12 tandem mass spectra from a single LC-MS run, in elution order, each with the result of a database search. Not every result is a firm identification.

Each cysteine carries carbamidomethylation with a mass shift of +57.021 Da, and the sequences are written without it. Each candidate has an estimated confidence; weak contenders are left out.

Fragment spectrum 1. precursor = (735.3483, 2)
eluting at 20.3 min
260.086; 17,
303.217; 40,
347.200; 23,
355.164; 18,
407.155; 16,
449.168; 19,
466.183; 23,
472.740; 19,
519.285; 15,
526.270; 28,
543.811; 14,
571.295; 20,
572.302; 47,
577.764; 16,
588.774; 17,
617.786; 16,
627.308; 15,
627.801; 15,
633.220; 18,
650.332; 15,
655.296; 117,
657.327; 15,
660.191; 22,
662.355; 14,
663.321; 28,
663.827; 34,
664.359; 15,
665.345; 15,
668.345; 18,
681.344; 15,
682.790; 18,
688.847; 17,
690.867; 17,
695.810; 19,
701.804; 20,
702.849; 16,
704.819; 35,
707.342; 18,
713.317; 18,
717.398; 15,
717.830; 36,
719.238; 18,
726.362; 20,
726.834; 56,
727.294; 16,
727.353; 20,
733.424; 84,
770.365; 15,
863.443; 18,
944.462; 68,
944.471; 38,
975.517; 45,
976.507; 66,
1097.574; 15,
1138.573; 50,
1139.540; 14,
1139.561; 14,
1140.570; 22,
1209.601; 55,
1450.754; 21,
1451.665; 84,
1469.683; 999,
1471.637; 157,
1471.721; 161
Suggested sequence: GSDAYNQ[+0.9840]TLSEKR
Est. probability: 0.60
Close rivals: GSDAYN[+0.9840]QTLSEKR - 0.15; another sequence or form - 0.25
Precursor neutral mass: 1468.682 Da
Fragment ions, assuming the first:
260.086; 17 b3,
303.217; 40 y2,
347.200; 23 ?,
355.164; 18 ?,
407.155; 16 ?,
449.168; 19 ?,
466.183; 23 ?,
472.740; 19 ?,
519.285; 15 y4,
526.270; 28 ?,
543.811; 14 ?,
571.295; 20 ?,
572.302; 47 ?,
577.764; 16 ?,
588.774; 17 ?,
617.786; 16 ?,
627.308; 15 ?,
627.801; 15 ?,
633.220; 18 ?,
650.332; 15 ?,
655.296; 117 ?,
657.327; 15 ?,
660.191; 22 ?,
662.355; 14 ?,
663.321; 28 y11++,
663.827; 34 y11++ isotope,
664.359; 15 ?,
665.345; 15 ?,
668.345; 18 ?,
681.344; 15 ?,
682.790; 18 ?,
688.847; 17 ?,
690.867; 17 ?,
695.810; 19 ?,
701.804; 20 ?,
702.849; 16 ?,
704.819; 35 ?,
707.342; 18 ?,
713.317; 18 ?,
717.398; 15 ?,
717.830; 36 ?,
719.238; 18 ?,
726.362; 20 ?,
726.834; 56 p-NH3++,
727.294; 16 ?,
727.353; 20 ?,
733.424; 84 y6,
770.365; 15 ?,
863.443; 18 ?,
944.462; 68 ?,
944.471; 38 ?,
975.517; 45 ?,
976.507; 66 y8,
1097.574; 15 ?,
1138.573; 50 ?,
1139.540; 14 ?,
1139.561; 14 y9,
1140.570; 22 ?,
1209.601; 55 ?,
1450.754; 21 ?,
1451.665; 84 ?,
1469.683; 999 p,
1471.637; 157 ?,
1471.721; 161 ?

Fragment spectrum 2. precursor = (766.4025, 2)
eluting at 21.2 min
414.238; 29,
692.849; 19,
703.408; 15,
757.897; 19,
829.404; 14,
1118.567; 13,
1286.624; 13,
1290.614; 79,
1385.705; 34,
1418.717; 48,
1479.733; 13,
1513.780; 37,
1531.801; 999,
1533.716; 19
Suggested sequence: LKGN[+0.9840]GGSVDVKDN[+0.9840]VK
Est. probability: 0.85
Close rivals: another sequence or form - 0.15
Protein match: PorT family protein (D1632_11095, A0A3M7LBI4); Protein positions: 128-142; Precursor neutral mass: 1530.790 Da; Order taken from the database: G3-N4, G5-D9, V10-N13
Fragment ions:
414.238; 29 b4,
692.849; 19 ?,
703.408; 15 y6,
757.897; 19 p-NH3++,
829.404; 14 b9,
1118.567; 13 y11,
1286.624; 13 b13,
1290.614; 79 y13,
1385.705; 34 b14,
1418.717; 48 y14,
1479.733; 13 ?,
1513.780; 37 ?,
1531.801; 999 p,
1533.716; 19 ?

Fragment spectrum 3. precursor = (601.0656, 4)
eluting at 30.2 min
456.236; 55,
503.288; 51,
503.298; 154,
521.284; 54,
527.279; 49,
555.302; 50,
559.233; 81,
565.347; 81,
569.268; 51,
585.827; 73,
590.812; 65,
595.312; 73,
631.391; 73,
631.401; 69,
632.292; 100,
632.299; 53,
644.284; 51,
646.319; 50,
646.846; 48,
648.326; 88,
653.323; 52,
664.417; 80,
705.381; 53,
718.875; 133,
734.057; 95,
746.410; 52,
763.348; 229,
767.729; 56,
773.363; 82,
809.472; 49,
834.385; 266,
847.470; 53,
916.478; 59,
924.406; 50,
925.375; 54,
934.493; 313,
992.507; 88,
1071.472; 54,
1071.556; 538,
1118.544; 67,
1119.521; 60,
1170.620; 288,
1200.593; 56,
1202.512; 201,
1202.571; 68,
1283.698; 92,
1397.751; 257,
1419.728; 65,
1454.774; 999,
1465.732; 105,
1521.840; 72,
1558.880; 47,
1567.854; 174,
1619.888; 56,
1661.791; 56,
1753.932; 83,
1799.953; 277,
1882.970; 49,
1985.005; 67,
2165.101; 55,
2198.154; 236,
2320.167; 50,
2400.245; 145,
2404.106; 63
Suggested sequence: TTSKTQ[+0.9840]DALGNIVHSTDKGGTIR
Est. probability: 0.95
Protein match: Teneurin-like YD-shell domain-containing protein (D1632_10710, A0A3M7LBY0); Protein positions: 640-662; Precursor neutral mass: 2400.233 Da; Order taken from the database: T1-K4, G19-R23
Fragment ions:
456.236; 55 ?,
503.288; 51 ?,
503.298; 154 y5,
521.284; 54 ?,
527.279; 49 y10-H2O++,
555.302; 50 ?,
559.233; 81 ?,
565.347; 81 ?,
569.268; 51 ?,
585.827; 73 ?,
590.812; 65 ?,
595.312; 73 ?,
631.391; 73 y6,
631.401; 69 ?,
632.292; 100 ?,
632.299; 53 ?,
644.284; 51 ?,
646.319; 50 ?,
646.846; 48 ?,
648.326; 88 b6,
653.323; 52 ?,
664.417; 80 ?,
705.381; 53 ?,
718.875; 133 y14-H2O++,
734.057; 95 ?,
746.410; 52 y7,
763.348; 229 b7,
767.729; 56 ?,
773.363; 82 ?,
809.472; 49 ?,
834.385; 266 b8,
847.470; 53 y8,
916.478; 59 y9-H2O,
924.406; 50 ?,
925.375; 54 ?,
934.493; 313 y9,
992.507; 88 y19++,
1071.472; 54 ?,
1071.556; 538 y10,
1118.544; 67 b11,
1119.521; 60 ?,
1170.620; 288 y11,
1200.593; 56 ?,
1202.512; 201 ?,
1202.571; 68 ?,
1283.698; 92 y12,
1397.751; 257 y13,
1419.728; 65 ?,
1454.774; 999 y14,
1465.732; 105 ?,
1521.840; 72 ?,
1558.880; 47 ?,
1567.854; 174 y15,
1619.888; 56 ?,
1661.791; 56 ?,
1753.932; 83 y17,
1799.953; 277 ?,
1882.970; 49 y18,
1985.005; 67 ?,
2165.101; 55 ?,
2198.154; 236 ?,
2320.167; 50 ?,
2400.245; 145 ?,
2404.106; 63 ?

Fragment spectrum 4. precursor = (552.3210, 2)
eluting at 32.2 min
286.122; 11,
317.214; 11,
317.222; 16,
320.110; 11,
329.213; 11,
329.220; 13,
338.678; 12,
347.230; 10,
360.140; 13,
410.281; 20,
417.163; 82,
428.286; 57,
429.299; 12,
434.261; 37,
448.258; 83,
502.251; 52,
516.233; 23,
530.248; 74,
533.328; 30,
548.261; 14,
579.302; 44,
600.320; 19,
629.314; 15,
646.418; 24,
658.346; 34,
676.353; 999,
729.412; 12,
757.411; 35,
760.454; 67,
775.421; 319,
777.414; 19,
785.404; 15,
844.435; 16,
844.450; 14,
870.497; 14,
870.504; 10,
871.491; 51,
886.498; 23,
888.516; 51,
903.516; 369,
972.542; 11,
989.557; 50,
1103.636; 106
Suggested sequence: ITQNLVSSLK isolated at M+1
Est. probability: 0.45
Close rivals: another sequence or form - 0.55
Precursor neutral mass: 1102.627 Da (M+1 peak)
Fragment ions:
286.122; 11 ?,
317.214; 11 ?,
317.222; 16 ?,
320.110; 11 ?,
329.213; 11 ?,
329.220; 13 y3-H2O,
338.678; 12 ?,
347.230; 10 y3,
360.140; 13 ?,
410.281; 20 ?,
417.163; 82 ?,
428.286; 57 ?,
429.299; 12 ?,
434.261; 37 y4,
448.258; 83 ?,
502.251; 52 ?,
516.233; 23 ?,
530.248; 74 ?,
533.328; 30 y5,
548.261; 14 ?,
579.302; 44 ?,
600.320; 19 ?,
629.314; 15 ?,
646.418; 24 y6,
658.346; 34 ?,
676.353; 999 ?,
729.412; 12 ?,
757.411; 35 ?,
760.454; 67 y7,
775.421; 319 ?,
777.414; 19 ?,
785.404; 15 ?,
844.435; 16 ?,
844.450; 14 ?,
870.497; 14 ?,
870.504; 10 y8-H2O,
871.491; 51 y8-NH3,
886.498; 23 ?,
888.516; 51 y8,
903.516; 369 ?,
972.542; 11 y9-NH3,
989.557; 50 y9,
1103.636; 106 ?

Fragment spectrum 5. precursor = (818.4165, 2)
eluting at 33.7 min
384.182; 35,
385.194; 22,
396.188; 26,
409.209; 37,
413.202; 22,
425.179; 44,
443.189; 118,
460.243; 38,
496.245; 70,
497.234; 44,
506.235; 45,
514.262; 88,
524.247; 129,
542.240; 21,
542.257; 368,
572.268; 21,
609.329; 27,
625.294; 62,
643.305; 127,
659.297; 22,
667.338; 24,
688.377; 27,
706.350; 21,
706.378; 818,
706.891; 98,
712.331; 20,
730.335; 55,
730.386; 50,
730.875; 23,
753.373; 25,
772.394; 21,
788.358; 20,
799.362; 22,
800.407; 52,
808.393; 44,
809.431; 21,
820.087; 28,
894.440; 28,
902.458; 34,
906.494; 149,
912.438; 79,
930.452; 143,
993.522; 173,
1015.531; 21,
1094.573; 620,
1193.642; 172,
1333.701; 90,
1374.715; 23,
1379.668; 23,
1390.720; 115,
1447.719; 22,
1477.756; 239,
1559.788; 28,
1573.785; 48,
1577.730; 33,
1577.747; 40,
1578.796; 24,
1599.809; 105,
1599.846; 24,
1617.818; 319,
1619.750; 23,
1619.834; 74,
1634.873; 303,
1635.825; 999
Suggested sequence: GTSGS[-18.0106]AVTSSIPLSDFK
Est. probability: 0.85
Close rivals: another sequence or form - 0.15
Precursor neutral mass: 1634.818 Da; Order taken from the database: S5-A6, S10-I11, D15-K17
Fragment ions:
384.182; 35 ?,
385.194; 22 ?,
396.188; 26 ?,
409.209; 37 y3,
413.202; 22 internal PLSD,
425.179; 44 b6-H2O,
443.189; 118 b6,
460.243; 38 ?,
496.245; 70 y4,
497.234; 44 ?,
506.235; 45 ?,
514.262; 88 a7,
524.247; 129 b7-H2O,
542.240; 21 ?,
542.257; 368 b7,
572.268; 21 ?,
609.329; 27 y5,
625.294; 62 b8-H2O,
643.305; 127 b8,
659.297; 22 ?,
667.338; 24 ?,
688.377; 27 ?,
706.350; 21 ?,
706.378; 818 y6,
706.891; 98 ?,
712.331; 20 b9-H2O,
730.335; 55 b9,
730.386; 50 ?,
730.875; 23 y15-NH3++,
753.373; 25 ?,
772.394; 21 ?,
788.358; 20 ?,
799.362; 22 b10-H2O,
800.407; 52 ?,
808.393; 44 ?,
809.431; 21 ?,
820.087; 28 ?,
894.440; 28 ?,
902.458; 34 a11,
906.494; 149 y8,
912.438; 79 b11-H2O,
930.452; 143 b11,
993.522; 173 y9,
1015.531; 21 ?,
1094.573; 620 y10,
1193.642; 172 y11,
1333.701; 90 y13,
1374.715; 23 ?,
1379.668; 23 ?,
1390.720; 115 y14,
1447.719; 22 ?,
1477.756; 239 y15,
1559.788; 28 ?,
1573.785; 48 ?,
1577.730; 33 ?,
1577.747; 40 ?,
1578.796; 24 y16,
1599.809; 105 ?,
1599.846; 24 ?,
1617.818; 319 ?,
1619.750; 23 ?,
1619.834; 74 ?,
1634.873; 303 ?,
1635.825; 999 p

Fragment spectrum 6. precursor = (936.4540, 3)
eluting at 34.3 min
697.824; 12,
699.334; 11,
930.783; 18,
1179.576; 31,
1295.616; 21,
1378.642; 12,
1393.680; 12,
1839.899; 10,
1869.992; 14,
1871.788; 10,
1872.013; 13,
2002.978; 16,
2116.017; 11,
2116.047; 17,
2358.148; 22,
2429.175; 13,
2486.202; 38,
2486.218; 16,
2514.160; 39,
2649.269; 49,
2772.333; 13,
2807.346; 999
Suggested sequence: GTYGANQLYKN[+0.9840]TVTDEDGNKTIEFK
Est. probability: 0.75
Close rivals: another sequence or form - 0.25
Precursor neutral mass: 2806.340 Da
Fragment ions:
697.824; 12 ?,
699.334; 11 ?,
930.783; 18 p-NH3+++,
1179.576; 31 y20++,
1295.616; 21 y11,
1378.642; 12 y12-H2O,
1393.680; 12 b13-H2O,
1839.899; 10 y16,
1869.992; 14 ?,
1871.788; 10 ?,
1872.013; 13 ?,
2002.978; 16 y17,
2116.017; 11 ?,
2116.047; 17 y18,
2358.148; 22 y20,
2429.175; 13 y21,
2486.202; 38 y22,
2486.218; 16 ?,
2514.160; 39 b23,
2649.269; 49 y23,
2772.333; 13 ?,
2807.346; 999 p

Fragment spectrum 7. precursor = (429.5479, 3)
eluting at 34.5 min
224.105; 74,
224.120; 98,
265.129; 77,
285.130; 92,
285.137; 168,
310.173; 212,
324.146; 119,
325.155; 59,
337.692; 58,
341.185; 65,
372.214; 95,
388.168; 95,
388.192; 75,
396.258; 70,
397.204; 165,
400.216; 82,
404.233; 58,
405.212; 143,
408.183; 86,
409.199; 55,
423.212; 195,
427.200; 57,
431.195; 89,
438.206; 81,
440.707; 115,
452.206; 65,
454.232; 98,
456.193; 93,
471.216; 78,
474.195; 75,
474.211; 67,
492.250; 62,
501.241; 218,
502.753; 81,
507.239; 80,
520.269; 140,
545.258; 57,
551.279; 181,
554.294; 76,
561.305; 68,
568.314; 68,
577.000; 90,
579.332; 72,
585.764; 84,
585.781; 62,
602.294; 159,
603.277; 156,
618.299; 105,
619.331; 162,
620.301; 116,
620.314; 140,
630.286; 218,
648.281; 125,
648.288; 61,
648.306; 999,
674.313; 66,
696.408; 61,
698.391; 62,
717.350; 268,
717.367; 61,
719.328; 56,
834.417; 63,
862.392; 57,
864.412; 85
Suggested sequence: VWHFPS[-18.0106]PGSYK
Est. probability: 0.90
Protein match: Uncharacterized protein (D1632_11755, A0A3M7L6F0); Protein positions: 176-186; Precursor neutral mass: 1285.622 Da; Order taken from the database: V1-W2, Y10-K11
Fragment ions:
224.105; 74 ?,
224.120; 98 ?,
265.129; 77 ?,
285.130; 92 ?,
285.137; 168 ?,
310.173; 212 y2,
324.146; 119 ?,
325.155; 59 ?,
337.692; 58 ?,
341.185; 65 ?,
372.214; 95 ?,
388.168; 95 ?,
388.192; 75 ?,
396.258; 70 ?,
397.204; 165 y3,
400.216; 82 ?,
404.233; 58 ?,
405.212; 143 ?,
408.183; 86 internal PS[-18.0106]PGS,
409.199; 55 ?,
423.212; 195 b3,
427.200; 57 ?,
431.195; 89 ?,
438.206; 81 ?,
440.707; 115 ?,
452.206; 65 ?,
454.232; 98 y4,
456.193; 93 ?,
471.216; 78 ?,
474.195; 75 ?,
474.211; 67 ?,
492.250; 62 ?,
501.241; 218 y9++,
502.753; 81 ?,
507.239; 80 ?,
520.269; 140 ?,
545.258; 57 ?,
551.279; 181 y5,
554.294; 76 ?,
561.305; 68 ?,
568.314; 68 ?,
577.000; 90 ?,
579.332; 72 ?,
585.764; 84 y10-NH3++,
585.781; 62 ?,
602.294; 159 y6-H2O,
603.277; 156 y6-NH3,
618.299; 105 ?,
619.331; 162 ?,
620.301; 116 y6,
620.314; 140 ?,
630.286; 218 ?,
648.281; 125 ?,
648.288; 61 ?,
648.306; 999 ?,
674.313; 66 ?,
696.408; 61 ?,
698.391; 62 ?,
717.350; 268 y7,
717.367; 61 ?,
719.328; 56 ?,
834.417; 63 ?,
862.392; 57 ?,
864.412; 85 y8

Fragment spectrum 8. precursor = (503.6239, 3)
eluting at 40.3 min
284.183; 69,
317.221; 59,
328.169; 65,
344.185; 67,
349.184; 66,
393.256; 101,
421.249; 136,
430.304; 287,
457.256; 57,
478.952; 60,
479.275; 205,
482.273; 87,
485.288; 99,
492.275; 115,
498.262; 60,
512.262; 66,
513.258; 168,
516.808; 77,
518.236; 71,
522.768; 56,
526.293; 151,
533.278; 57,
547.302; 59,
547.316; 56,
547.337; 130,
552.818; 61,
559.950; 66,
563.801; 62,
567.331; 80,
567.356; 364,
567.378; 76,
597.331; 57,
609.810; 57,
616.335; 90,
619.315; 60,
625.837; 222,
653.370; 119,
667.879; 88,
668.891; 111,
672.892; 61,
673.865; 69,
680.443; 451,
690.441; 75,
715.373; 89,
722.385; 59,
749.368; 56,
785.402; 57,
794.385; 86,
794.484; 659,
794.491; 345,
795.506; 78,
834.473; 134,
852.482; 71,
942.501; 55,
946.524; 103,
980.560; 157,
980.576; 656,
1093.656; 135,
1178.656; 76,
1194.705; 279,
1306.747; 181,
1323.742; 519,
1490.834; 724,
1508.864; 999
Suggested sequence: GKQ[+0.9840]TLWNLHLGIK
Est. probability: 0.95
Precursor neutral mass: 1507.850 Da; Order taken from the database: G1-K2, G11-K13
Fragment ions:
284.183; 69 y5++,
317.221; 59 y3,
328.169; 65 ?,
344.185; 67 ?,
349.184; 66 b6-H2O++,
393.256; 101 ?,
421.249; 136 ?,
430.304; 287 y4,
457.256; 57 ?,
478.952; 60 ?,
479.275; 205 ?,
482.273; 87 y8-NH3++,
485.288; 99 ?,
492.275; 115 ?,
498.262; 60 ?,
512.262; 66 b5-NH3,
513.258; 168 ?,
516.808; 77 ?,
518.236; 71 ?,
522.768; 56 ?,
526.293; 151 ?,
533.278; 57 ?,
547.302; 59 ?,
547.316; 56 ?,
547.337; 130 y9++,
552.818; 61 ?,
559.950; 66 ?,
563.801; 62 ?,
567.331; 80 ?,
567.356; 364 y5,
567.378; 76 ?,
597.331; 57 ?,
609.810; 57 ?,
616.335; 90 b11-H2O++,
619.315; 60 ?,
625.837; 222 ?,
653.370; 119 y11-H2O++,
667.879; 88 ?,
668.891; 111 ?,
672.892; 61 ?,
673.865; 69 ?,
680.443; 451 y6,
690.441; 75 ?,
715.373; 89 b6,
722.385; 59 ?,
749.368; 56 ?,
785.402; 57 ?,
794.385; 86 ?,
794.484; 659 ?,
794.491; 345 y7,
795.506; 78 ?,
834.473; 134 ?,
852.482; 71 ?,
942.501; 55 b8,
946.524; 103 ?,
980.560; 157 y8,
980.576; 656 ?,
1093.656; 135 y9,
1178.656; 76 ?,
1194.705; 279 y10,
1306.747; 181 ?,
1323.742; 519 y11,
1490.834; 724 ?,
1508.864; 999 p

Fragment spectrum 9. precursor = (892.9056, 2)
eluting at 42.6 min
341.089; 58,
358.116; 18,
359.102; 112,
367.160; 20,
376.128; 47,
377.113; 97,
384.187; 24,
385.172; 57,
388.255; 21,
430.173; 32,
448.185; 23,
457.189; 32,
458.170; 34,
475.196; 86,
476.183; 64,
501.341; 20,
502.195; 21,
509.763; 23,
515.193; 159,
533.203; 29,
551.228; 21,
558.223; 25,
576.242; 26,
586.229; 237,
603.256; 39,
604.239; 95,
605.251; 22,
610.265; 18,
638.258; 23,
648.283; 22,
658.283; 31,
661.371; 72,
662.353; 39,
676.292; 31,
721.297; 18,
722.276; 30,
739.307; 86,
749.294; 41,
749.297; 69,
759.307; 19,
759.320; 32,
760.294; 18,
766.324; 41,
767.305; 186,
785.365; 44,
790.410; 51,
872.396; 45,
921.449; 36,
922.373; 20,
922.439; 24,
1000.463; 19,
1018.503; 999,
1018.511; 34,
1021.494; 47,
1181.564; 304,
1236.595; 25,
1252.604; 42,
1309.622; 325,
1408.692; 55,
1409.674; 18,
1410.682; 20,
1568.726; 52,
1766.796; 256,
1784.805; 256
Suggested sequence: Q[+0.9840]SCVGAYPMECLQIK
Est. probability: 0.90
Close rivals: QSCVGAYPMECLQIK isolated at M+1 - 0.10
Precursor neutral mass: 1783.797 Da; Order taken from the database: Q1-S2, Q13-K15
Fragment ions, assuming the first:
341.089; 58 ?,
358.116; 18 ?,
359.102; 112 b3-H2O,
367.160; 20 ?,
376.128; 47 ?,
377.113; 97 b3,
384.187; 24 ?,
385.172; 57 ?,
388.255; 21 y3,
430.173; 32 ?,
448.185; 23 a4,
457.189; 32 ?,
458.170; 34 b4-H2O,
475.196; 86 ?,
476.183; 64 b4,
501.341; 20 y4,
502.195; 21 ?,
509.763; 23 y8++,
515.193; 159 b5-H2O,
533.203; 29 b5,
551.228; 21 ?,
558.223; 25 ?,
576.242; 26 a6,
586.229; 237 b6-H2O,
603.256; 39 ?,
604.239; 95 b6,
605.251; 22 ?,
610.265; 18 ?,
638.258; 23 ?,
648.283; 22 ?,
658.283; 31 ?,
661.371; 72 y5,
662.353; 39 ?,
676.292; 31 ?,
721.297; 18 ?,
722.276; 30 ?,
739.307; 86 a7,
749.294; 41 b7-H2O,
749.297; 69 ?,
759.307; 19 ?,
759.320; 32 internal PMECLQ,
760.294; 18 ?,
766.324; 41 ?,
767.305; 186 b7,
785.365; 44 ?,
790.410; 51 y6,
872.396; 45 ?,
921.449; 36 y7,
922.373; 20 ?,
922.439; 24 ?,
1000.463; 19 ?,
1018.503; 999 y8,
1018.511; 34 ?,
1021.494; 47 ?,
1181.564; 304 y9,
1236.595; 25 ?,
1252.604; 42 y10,
1309.622; 325 y11,
1408.692; 55 y12,
1409.674; 18 ?,
1410.682; 20 ?,
1568.726; 52 y13,
1766.796; 256 ?,
1784.805; 256 p

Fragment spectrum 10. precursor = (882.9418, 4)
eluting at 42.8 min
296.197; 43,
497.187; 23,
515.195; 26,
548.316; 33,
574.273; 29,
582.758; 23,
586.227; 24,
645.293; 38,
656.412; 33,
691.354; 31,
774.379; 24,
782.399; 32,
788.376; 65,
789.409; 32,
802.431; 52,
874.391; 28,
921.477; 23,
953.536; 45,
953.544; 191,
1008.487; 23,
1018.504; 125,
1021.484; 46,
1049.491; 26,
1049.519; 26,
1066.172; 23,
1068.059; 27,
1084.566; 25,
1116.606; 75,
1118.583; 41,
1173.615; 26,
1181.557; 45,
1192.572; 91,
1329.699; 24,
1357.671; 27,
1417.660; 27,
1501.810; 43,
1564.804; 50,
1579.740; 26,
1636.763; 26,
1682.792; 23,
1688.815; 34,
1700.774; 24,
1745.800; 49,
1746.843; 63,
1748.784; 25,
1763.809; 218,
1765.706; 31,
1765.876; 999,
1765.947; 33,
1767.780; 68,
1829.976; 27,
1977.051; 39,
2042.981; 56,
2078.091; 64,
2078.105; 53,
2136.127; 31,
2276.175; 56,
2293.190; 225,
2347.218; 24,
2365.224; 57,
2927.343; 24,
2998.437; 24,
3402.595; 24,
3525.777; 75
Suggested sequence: VTLYACNNNNAGTGTFNLTTANVYPAEPNAVKK isolated at M+1
Est. probability: 0.85
Close rivals: another sequence or form - 0.15
Protein match: Gliding motility-associated C-terminal domain-containing protein (D1632_03315, A0A3M7LE62); Protein positions: 287-319; Precursor neutral mass: 3527.738 Da (M+1 peak); Order taken from the database: V1-A5, C6-A11, N17-T19, T20-V23, P25-E27, P28-K33
Fragment ions:
296.197; 43 b3-H2O,
497.187; 23 ?,
515.195; 26 ?,
548.316; 33 b5,
574.273; 29 ?,
582.758; 23 ?,
586.227; 24 ?,
645.293; 38 ?,
656.412; 33 y6,
691.354; 31 ?,
774.379; 24 ?,
782.399; 32 ?,
788.376; 65 ?,
789.409; 32 ?,
802.431; 52 ?,
874.391; 28 ?,
921.477; 23 ?,
953.536; 45 ?,
953.544; 191 y9,
1008.487; 23 ?,
1018.504; 125 ?,
1021.484; 46 ?,
1049.491; 26 ?,
1049.519; 26 ?,
1066.172; 23 ?,
1068.059; 27 y20++,
1084.566; 25 ?,
1116.606; 75 y10,
1118.583; 41 y21++,
1173.615; 26 y23-H2O++,
1181.557; 45 ?,
1192.572; 91 ?,
1329.699; 24 ?,
1357.671; 27 ?,
1417.660; 27 ?,
1501.810; 43 y14,
1564.804; 50 ?,
1579.740; 26 ?,
1636.763; 26 ?,
1682.792; 23 b32-NH3++,
1688.815; 34 ?,
1700.774; 24 ?,
1745.800; 49 ?,
1746.843; 63 ?,
1748.784; 25 ?,
1763.809; 218 ?,
1765.706; 31 ?,
1765.876; 999 ?,
1765.947; 33 ?,
1767.780; 68 ?,
1829.976; 27 y17,
1977.051; 39 y18,
2042.981; 56 ?,
2078.091; 64 y19,
2078.105; 53 ?,
2136.127; 31 ?,
2276.175; 56 y22-NH3,
2293.190; 225 y22,
2347.218; 24 y23-NH3,
2365.224; 57 ?,
2927.343; 24 ?,
2998.437; 24 ?,
3402.595; 24 ?,
3525.777; 75 ?

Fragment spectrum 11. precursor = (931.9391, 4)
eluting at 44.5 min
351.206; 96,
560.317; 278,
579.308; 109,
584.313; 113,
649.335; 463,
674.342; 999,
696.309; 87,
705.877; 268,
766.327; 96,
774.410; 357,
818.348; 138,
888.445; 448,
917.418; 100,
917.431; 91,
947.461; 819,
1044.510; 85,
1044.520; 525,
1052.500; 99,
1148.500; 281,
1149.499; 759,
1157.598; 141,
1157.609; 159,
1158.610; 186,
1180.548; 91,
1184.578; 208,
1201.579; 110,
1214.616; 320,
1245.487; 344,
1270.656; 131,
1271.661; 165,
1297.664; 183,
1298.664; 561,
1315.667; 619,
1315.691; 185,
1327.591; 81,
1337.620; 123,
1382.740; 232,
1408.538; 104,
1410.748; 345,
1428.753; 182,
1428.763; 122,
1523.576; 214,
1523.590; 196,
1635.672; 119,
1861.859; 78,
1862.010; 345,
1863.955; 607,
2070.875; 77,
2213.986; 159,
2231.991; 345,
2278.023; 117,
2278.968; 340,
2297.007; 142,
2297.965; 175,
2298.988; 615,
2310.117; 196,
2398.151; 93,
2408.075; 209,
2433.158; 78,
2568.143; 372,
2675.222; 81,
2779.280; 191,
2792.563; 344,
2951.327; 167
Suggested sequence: LLYGHYAEPLGTLPQADHFGESM[+15.9949]EYDVNGNITR isolated at M+1
Est. probability: 0.80
Close rivals: another sequence or form - 0.20
Precursor neutral mass: 3723.727 Da (M+1 peak)
Fragment ions:
351.206; 96 ?,
560.317; 278 y5,
579.308; 109 b10++,
584.313; 113 b5,
649.335; 463 b12-H2O++,
674.342; 999 ?,
696.309; 87 internal PQADHF,
705.877; 268 b13-H2O++,
766.327; 96 ?,
774.410; 357 ?,
818.348; 138 ?,
888.445; 448 y8,
917.418; 100 ?,
917.431; 91 ?,
947.461; 819 b8,
1044.510; 85 ?,
1044.520; 525 b9,
1052.500; 99 ?,
1148.500; 281 y20++,
1149.499; 759 ?,
1157.598; 141 b10,
1157.609; 159 ?,
1158.610; 186 b10 isotope,
1180.548; 91 y10,
1184.578; 208 ?,
1201.579; 110 ?,
1214.616; 320 b11,
1245.487; 344 ?,
1270.656; 131 ?,
1271.661; 165 ?,
1297.664; 183 b12-H2O,
1298.664; 561 b12-H2O isotope,
1315.667; 619 b12,
1315.691; 185 ?,
1327.591; 81 y11,
1337.620; 123 ?,
1382.740; 232 ?,
1408.538; 104 ?,
1410.748; 345 b13-H2O,
1428.753; 182 b13,
1428.763; 122 ?,
1523.576; 214 ?,
1523.590; 196 ?,
1635.672; 119 ?,
1861.859; 78 ?,
1862.010; 345 ?,
1863.955; 607 ?,
2070.875; 77 y18,
2213.986; 159 ?,
2231.991; 345 y20-CH4SO,
2278.023; 117 ?,
2278.968; 340 y20-NH3,
2297.007; 142 ?,
2297.965; 175 ?,
2298.988; 615 ?,
2310.117; 196 b21,
2398.151; 93 ?,
2408.075; 209 ?,
2433.158; 78 ?,
2568.143; 372 ?,
2675.222; 81 ?,
2779.280; 191 ?,
2792.563; 344 ?,
2951.327; 167 b26

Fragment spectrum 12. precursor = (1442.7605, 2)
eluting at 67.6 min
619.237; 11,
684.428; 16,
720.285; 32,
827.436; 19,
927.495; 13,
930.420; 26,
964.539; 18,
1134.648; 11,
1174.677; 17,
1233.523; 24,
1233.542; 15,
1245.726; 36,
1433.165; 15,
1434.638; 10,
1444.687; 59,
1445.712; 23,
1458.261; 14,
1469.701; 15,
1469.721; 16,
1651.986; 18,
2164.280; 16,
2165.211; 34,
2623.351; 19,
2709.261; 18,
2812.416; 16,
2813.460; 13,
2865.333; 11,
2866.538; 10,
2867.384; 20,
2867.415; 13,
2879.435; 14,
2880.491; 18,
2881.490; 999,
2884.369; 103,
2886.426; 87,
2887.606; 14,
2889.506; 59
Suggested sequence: TCDIETPITN[+0.9840]SPPVIAPLPVFYTIPK
Est. probability: 0.85
Close rivals: another sequence or form - 0.15
Precursor neutral mass: 2883.506 Da; Order taken from the database: T1-E5, P7-I8, T9-S11, P12-I15, P17-L18, P19-K26
Fragment ions:
619.237; 11 b5,
684.428; 16 ?,
720.285; 32 b6,
827.436; 19 ?,
927.495; 13 ?,
930.420; 26 b8,
964.539; 18 y8,
1134.648; 11 ?,
1174.677; 17 y10,
1233.523; 24 b11,
1233.542; 15 ?,
1245.726; 36 y11,
1433.165; 15 ?,
1434.638; 10 ?,
1444.687; 59 ?,
1445.712; 23 ?,
1458.261; 14 ?,
1469.701; 15 ?,
1469.721; 16 ?,
1651.986; 18 y15,
2164.280; 16 ?,
2165.211; 34 y20,
2623.351; 19 b24-H2O,
2709.261; 18 ?,
2812.416; 16 ?,
2813.460; 13 ?,
2865.333; 11 ?,
2866.538; 10 ?,
2867.384; 20 ?,
2867.415; 13 ?,
2879.435; 14 ?,
2880.491; 18 ?,
2881.490; 999 ?,
2884.369; 103 ?,
2886.426; 87 ?,
2887.606; 14 ?,
2889.506; 59 ?

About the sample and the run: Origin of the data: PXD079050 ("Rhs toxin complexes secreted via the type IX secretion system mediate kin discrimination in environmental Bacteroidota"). Sample origin: Chryseobacterium nematophagum. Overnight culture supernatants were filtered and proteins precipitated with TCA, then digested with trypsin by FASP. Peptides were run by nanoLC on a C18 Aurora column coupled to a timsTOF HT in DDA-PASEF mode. Experimental condition: material: culture supernatant (secreted proteins); genotype: wild type; time: overnight culture; extract: TCA precipitation. The peptides result from digestion with trypsin. Which instrument? timsTOF HT.